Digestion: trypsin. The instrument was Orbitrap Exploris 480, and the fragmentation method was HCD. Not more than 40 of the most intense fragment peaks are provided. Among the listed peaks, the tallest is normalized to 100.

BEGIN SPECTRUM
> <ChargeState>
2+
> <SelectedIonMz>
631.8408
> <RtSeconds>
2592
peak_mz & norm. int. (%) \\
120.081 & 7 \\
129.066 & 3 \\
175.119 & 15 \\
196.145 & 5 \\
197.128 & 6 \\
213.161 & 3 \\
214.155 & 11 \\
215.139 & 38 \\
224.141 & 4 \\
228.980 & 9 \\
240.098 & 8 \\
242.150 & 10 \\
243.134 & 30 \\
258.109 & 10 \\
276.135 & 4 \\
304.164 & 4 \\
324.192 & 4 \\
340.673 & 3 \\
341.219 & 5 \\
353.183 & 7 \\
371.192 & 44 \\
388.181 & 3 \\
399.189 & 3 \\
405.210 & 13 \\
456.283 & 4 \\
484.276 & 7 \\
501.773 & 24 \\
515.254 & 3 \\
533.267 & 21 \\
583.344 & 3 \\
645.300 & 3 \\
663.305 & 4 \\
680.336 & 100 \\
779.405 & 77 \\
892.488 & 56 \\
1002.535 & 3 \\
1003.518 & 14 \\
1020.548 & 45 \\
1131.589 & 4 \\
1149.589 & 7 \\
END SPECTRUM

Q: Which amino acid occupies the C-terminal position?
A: Residue: arginine (R).

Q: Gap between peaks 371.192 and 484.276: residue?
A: The observed gap, 113.084, agrees with the residue mass of leucine or isoleucine (L/I), 113.084.

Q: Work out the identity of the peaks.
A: 120.081 = Imm-F | 175.119 = y1 | 213.161 = internal LV | 214.155 = internal QL-CO | 215.139 = a2 | 240.098 = internal EQ-H2O | 242.150 = internal QL | 243.134 = b2 | 258.109 = internal EQ | 276.135 = internal FQ | 304.164 = y2 | 340.673 = y5^2 | 341.219 = internal QLV | 353.183 = b3-H2O | 371.192 = b3 | 388.181 = y3-NH3 | 405.210 = y3 | 456.283 = a4 | 484.276 = b4 | 501.773 = y8-H2O^2 | 515.254 = y4-H2O | 533.267 = y4 | 583.344 = b5 | 663.305 = y5-NH3 | 680.336 = y5 | 779.405 = y6 | 892.488 = y7 | 1002.535 = y8-H2O | 1003.518 = y8-NH3 | 1020.548 = y8 | 1131.589 = y9-H2O | 1149.589 = y9

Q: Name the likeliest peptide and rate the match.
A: {"LEQLVFQTER": "almost certain, 99%"}

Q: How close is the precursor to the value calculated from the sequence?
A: Theoretical m/z = 631.8406, thus error = +0.3 ppm.

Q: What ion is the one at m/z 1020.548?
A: For m/z 1020.548, the assignment is y8: the last 8 residues (QLVFQTER), charge 1+.

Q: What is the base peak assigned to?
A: The peak at m/z 680.336 is y5: the last 5 residues (FQTER), charge 1+.

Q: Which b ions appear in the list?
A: b2, b3, b4 and b5.